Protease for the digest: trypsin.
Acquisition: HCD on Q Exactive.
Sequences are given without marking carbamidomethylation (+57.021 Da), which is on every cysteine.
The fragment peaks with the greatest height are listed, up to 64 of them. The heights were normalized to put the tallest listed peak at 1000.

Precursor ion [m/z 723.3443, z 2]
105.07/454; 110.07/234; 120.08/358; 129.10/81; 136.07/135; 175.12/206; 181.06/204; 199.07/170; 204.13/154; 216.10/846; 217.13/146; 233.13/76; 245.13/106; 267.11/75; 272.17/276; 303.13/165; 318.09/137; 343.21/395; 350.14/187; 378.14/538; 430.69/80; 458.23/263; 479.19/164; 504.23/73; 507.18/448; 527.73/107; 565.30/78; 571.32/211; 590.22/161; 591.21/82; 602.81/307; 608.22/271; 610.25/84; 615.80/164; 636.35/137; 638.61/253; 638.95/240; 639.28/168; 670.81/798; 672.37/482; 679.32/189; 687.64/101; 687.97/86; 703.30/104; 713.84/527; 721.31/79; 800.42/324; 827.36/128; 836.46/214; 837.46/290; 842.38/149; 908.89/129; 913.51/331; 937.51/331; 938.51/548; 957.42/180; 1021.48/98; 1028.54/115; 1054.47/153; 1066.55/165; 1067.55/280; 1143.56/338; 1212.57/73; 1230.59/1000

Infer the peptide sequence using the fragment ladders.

From precursor m/z 723.3443 and charge 2+, the neutral mass comes to 1444.674 Da.

y series, C-terminal residue first, counted from water plus a proton (19.018):
y1 175.12: +156.10 = R
y2 272.17: +97.05 = P
y3 343.21: +71.04 = A
y4 458.23: +115.02 = D
y5 571.32: +113.09 = L/I
y6 672.37: +101.05 = T
y7 800.42: +128.05 = Q
y8 913.51: +113.09 = L/I
y9 1028.54: +115.03 = D
y10 1143.56: +115.02 = a gap consistent with D
y11 1230.59: +87.03 = S
MH+ minus the last y ion: 215.09 = a gap consistent with N + T, or Q + S

Start at 1.007 (a proton) and follow the b series from the N-terminus:
b2 216.10: +215.09 = a gap consistent with N + T, or Q + S
b3 303.13: +87.03 = S

These steps get as far as [215.09 Da]S[115.02 Da]DLQTLDAPR, leaving the gaps open. Mass does not tell L from I, so L stands for either.

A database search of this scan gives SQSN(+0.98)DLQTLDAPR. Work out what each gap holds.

The gap of 215.09 is SQ, calculated 215.091.
The gap of 115.02 is N(+0.98), calculated 115.027.
Peptide mass: 1444.679 Da (calculated).

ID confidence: high, 99%
Interpreted peaks: 175.12 (y1); 199.07 (b2-NH3); 216.10 (b2); 272.17 (y2); 303.13 (b3); 318.09 (int. SN(+0.98)D); 343.21 (y3); 458.23 (y4); 571.32 (y5); 615.80 (y11^2); 672.37 (y6); 800.42 (y7); 913.51 (y8); 1028.54 (y9); 1143.56 (y10); 1230.59 (y11)